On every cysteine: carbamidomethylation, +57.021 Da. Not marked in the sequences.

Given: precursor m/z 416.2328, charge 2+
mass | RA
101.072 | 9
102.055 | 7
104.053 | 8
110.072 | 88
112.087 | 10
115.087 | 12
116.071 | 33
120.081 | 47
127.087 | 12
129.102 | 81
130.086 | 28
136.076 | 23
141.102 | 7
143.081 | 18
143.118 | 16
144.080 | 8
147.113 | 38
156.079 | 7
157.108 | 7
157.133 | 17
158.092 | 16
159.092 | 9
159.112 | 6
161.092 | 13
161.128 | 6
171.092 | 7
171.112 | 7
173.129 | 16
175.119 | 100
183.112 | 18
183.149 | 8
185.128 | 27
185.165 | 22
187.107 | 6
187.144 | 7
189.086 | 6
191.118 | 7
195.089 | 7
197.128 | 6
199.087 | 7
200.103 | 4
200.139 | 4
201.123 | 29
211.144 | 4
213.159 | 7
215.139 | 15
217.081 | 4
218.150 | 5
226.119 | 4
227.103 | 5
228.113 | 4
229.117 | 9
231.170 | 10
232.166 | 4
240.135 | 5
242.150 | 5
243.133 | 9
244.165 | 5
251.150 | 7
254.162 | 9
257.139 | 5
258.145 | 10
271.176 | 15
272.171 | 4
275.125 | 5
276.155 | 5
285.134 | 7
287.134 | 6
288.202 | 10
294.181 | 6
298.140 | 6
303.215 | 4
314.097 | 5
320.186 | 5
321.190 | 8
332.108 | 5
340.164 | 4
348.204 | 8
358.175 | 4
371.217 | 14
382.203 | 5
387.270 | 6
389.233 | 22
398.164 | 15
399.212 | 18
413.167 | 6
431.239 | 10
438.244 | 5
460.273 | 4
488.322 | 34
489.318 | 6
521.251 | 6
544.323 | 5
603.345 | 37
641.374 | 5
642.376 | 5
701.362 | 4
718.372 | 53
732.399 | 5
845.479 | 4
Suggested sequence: IDDTVIR 99%
Mods: none
Calculated monoisotopic mass: 830.4498 Da
Cleavages seen: 6 of 6
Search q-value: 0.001
From protein: ubiquitinyl hydrolase 1 (NCU04333, Q7S728)
Location: 882-888
Measured neutral mass: 830.451 Da
Fragment matches: 175.12 [y1]; 718.37 [y6]; 603.35 [y5]; 488.32 [y4]; 201.12 [a2]; 158.09 [y1-NH3]; 271.18 [y2-NH3]; 288.20 [y2]; 112.09 [imm(R-NH3)]; 229.12 [b2]; 157.11 [y1-H2O]; 387.27 [y3]; 314.10 [internal DDT-H2O]; 332.11 [internal DDT]

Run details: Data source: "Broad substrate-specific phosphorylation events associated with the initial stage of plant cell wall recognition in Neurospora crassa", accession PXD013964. The biological material was derived from Neurospora crassa. Experimental condition: strain: FGSC 2489; genotype: wild type; medium: Vogel's salts, pre-grown on 2% sucrose; treatment: glucomannodextrins; dose: 2 mM; time: 2 minute. The proteins underwent trypsin digestion. Acquisition was done on Q Exactive.